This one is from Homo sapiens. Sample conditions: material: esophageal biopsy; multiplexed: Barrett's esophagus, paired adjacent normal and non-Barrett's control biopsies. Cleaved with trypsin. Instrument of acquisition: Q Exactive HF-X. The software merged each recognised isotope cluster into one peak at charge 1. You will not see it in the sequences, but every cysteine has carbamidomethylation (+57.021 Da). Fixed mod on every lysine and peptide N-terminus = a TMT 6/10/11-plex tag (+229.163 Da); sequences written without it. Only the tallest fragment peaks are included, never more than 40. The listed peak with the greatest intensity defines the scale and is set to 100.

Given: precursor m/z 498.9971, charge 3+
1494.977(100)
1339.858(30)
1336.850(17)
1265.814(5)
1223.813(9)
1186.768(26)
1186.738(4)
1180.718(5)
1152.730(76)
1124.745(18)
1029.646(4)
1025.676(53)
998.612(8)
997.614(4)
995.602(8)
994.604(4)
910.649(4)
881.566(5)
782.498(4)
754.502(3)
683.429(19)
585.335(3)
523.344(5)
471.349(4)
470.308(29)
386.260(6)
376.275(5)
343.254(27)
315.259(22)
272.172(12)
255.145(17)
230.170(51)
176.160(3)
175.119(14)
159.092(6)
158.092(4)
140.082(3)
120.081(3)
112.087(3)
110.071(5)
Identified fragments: [(175.119, "y1"), (272.172, "y2"), (470.308, "y4"), (585.335, "y5"), (1152.730, "y8"), (343.254, "b1"), (910.649, "b4"), (1025.676, "b5"), (1124.745, "b6"), (1223.813, "b7"), (158.092, "y1-NH3"), (255.145, "y2-NH3"), (315.259, "a1"), (1494.977, "precursor"), (471.349, "LK internal"), (683.429, "PLKD internal"), (782.498, "PLKDV internal"), (881.566, "PLKDVV internal"), (112.087, "imm R-NH3"), (230.170, "intact tag")]
Matches:
1. IPLKDVVPR, probability 0.99
Molecular formula: C64[13C]8H125N15[15N]2O16
Calculated monoisotopic mass: 1493.9699 Da
Precursor mass error: -0.3 ppm
Matched intensity: 76%
Backbone bonds with an ion: 6 of 8
Neutral mass: 1493.969 Da